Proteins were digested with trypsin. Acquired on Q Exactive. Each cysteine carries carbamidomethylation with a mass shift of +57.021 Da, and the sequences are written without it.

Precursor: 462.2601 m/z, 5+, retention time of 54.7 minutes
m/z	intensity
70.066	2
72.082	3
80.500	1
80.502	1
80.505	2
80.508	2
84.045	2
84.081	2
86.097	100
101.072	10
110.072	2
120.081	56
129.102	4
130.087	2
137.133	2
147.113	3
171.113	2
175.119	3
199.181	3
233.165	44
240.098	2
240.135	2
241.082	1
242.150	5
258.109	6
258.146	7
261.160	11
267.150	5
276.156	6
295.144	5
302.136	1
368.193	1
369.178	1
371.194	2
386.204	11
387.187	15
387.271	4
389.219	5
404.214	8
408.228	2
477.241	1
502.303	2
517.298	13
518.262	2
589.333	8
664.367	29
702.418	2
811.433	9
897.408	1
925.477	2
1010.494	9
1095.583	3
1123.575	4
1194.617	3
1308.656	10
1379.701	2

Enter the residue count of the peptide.
The peptide has 22 residues.

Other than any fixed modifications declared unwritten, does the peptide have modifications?
No.

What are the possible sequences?
IGAQHHTAHGLANALLISDVIR (prob. 0.99)

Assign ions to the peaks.
72.082,imm V
84.045,imm Q-NH3
86.097,imm L/I
101.072,imm Q
110.072,imm H
171.113,b2+
175.119,y1+
242.150,b3+
302.136,SDV internal
387.271,y3+
477.241,b9++
502.303,y4+
589.333,y5+
702.418,y6+
1010.494,b10+
1095.583,a11+
1123.575,b11+
1194.617,b12+
1308.656,b13+
1379.701,b14+
Probably co-isolated: LFFLQEK (2+, m/z 462.76): y1+ 147.113, b2+ 261.160, y2+ 276.156, y3+ 404.214, b3+ 408.228, y4+ 517.298, y5+ 664.367, y6+ 811.433